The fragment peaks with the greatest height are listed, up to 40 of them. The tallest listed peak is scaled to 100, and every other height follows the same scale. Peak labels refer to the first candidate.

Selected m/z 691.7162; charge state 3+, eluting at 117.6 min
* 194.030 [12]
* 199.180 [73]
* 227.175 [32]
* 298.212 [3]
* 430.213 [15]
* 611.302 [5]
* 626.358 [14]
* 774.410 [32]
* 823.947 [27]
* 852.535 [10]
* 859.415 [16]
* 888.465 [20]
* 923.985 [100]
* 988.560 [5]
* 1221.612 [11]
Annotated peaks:
859.415,y8
430.213,y8++
1221.612,y12
611.302,y12++
774.410,y15++
823.947,y16++
888.465,y17++
923.985,y18++
227.175,b2
298.212,b3
852.535,b8
199.180,a2
Candidate sequences:
#1 LIAEVGLRPPPAPAASQEEK (90%)
Calculated mass: 2072.1266 Da | Precursor error: +0.1 ppm | Protein's organism: Pseudomonas putida | Order not fixed by the main ion series: G6-R8, P9-A12, P13-K20

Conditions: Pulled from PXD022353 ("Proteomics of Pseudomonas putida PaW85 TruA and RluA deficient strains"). Sample species: Pseudomonas putida KT2440. Experimental condition: strain: PaW85 (KT2440 isogenic); material: whole cells; genotype: truA deletion; medium: M9 glucose + casamino acids; time: mid-log phase. Proteins were cut into peptides with trypsin. The mass spectrometer was LTQ Orbitrap XL.